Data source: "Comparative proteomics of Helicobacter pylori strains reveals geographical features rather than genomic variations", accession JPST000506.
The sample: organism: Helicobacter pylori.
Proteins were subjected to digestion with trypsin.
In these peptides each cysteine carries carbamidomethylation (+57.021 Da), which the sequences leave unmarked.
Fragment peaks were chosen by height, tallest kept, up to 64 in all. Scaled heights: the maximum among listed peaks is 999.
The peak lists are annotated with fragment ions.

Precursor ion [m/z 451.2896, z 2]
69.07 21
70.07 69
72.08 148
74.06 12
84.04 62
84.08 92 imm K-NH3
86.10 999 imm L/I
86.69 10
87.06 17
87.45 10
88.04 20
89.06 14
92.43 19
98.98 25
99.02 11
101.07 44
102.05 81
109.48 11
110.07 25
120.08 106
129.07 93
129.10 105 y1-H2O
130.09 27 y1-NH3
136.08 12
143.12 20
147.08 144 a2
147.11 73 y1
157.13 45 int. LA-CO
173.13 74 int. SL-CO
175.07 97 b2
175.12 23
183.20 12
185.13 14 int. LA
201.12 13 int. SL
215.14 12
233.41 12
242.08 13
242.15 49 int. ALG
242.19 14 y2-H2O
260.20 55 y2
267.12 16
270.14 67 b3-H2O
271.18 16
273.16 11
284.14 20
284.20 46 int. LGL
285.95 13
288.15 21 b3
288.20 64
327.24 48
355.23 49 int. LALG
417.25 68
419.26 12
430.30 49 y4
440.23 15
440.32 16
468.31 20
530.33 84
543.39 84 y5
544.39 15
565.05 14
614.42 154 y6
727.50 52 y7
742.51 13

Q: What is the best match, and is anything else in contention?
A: SSLALGLLK
Estimated probability: 0.99

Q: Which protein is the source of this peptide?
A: Peptide ABC transporter ATP-binding protein (B0X56_03075, A0ABD6QXT9, Helicobacter pylori), residues 312 to 320 (other genes whose proteins hold it: 35).

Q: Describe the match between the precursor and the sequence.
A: Theoretical m/z 451.2895; mass error +0.3 ppm.

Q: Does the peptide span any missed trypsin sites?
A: Zero.